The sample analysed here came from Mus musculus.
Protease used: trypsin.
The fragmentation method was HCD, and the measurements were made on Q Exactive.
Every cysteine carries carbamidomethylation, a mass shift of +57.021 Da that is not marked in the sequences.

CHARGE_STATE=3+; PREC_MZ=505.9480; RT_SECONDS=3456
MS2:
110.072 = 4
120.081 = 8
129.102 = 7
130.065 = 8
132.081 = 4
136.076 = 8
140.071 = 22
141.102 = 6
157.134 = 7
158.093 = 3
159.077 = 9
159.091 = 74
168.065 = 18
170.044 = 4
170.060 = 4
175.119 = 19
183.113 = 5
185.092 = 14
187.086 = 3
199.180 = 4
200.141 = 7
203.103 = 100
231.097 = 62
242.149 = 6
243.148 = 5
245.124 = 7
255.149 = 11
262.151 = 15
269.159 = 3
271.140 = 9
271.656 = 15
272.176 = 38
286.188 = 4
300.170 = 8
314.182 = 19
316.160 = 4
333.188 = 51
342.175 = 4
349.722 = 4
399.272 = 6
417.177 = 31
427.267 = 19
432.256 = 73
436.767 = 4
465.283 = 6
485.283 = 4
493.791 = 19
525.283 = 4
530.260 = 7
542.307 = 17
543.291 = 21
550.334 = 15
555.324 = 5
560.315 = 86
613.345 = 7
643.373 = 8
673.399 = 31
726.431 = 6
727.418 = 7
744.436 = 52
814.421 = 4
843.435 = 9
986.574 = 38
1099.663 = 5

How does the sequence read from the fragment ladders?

The precursor's neutral mass is 1514.822 Da, given m/z 505.9480 and charge 3+.

y ladder (C-terminus first), start = water + proton (19.018):
y1 175.119: +156.101 = R
y2 262.151: +87.032 = S
y3 333.188: +71.037 = A
y4 432.256: +99.068 = V
y5 560.315: +128.059 = Q
y6 673.399: +113.084 = L/I
y7 744.436: +71.037 = A
y? 986.574: +242.138 = a mass that would fit E + L/I, or K + N
y? 1099.663: +113.089 = L/I
What is left from the last y ion to MH+: 416.17 = an unresolved gap

b series, reading in from the N-terminus, initial value a proton (1.007):
b2 231.097: +230.090 = a mass that would fit E + T, or M + V
b3 417.177: +186.080 = W
b4 530.260: +113.083 = L/I
b? 843.435: +313.175 = an unresolved gap

So far the sequence reads [gap 230.090]WL[gap 242.138]ALQVASR, with masses in place of the unread parts. I and L are not distinguished.

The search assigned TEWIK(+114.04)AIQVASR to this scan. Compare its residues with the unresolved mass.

Gap 230.090 -> TE (230.090)
Gap 242.138 -> K(+114.04) (242.138)
Its calculated mass is 1514.821 Da, and the precursor gives 1514.822.

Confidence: confident
Peak identities: y1 = 175.119, y2 = 262.151, y3 = 333.188, y4 = 432.256, y5 = 560.315, y6 = 673.399, y7 = 744.436, y8 = 986.574, y8 2+ = 493.791, y9 = 1099.663, y9 2+ = 550.334, y10 2+ = 643.373, b2 = 231.097, b3 = 417.177, b4 = 530.260, b6 = 843.435, y1-NH3 = 158.093, y2-NH3 = 245.124, y3-NH3 = 316.160, y5-H2O = 542.307, y5-NH3 = 543.291, y5-H2O 2+ = 271.656, y7-H2O = 726.431, a2 = 203.103, internal AS = 159.077, internal IQ = 242.149, internal WI-CO = 272.176, internal K(+114.04)A-CO = 286.188, internal WI = 300.170, internal K(+114.04)A = 314.182, internal IK(+114.04)A = 427.267, internal K(+114.04)AIQ = 555.324, internal WIK(+114.04)A = 613.345, imm(W) = 159.091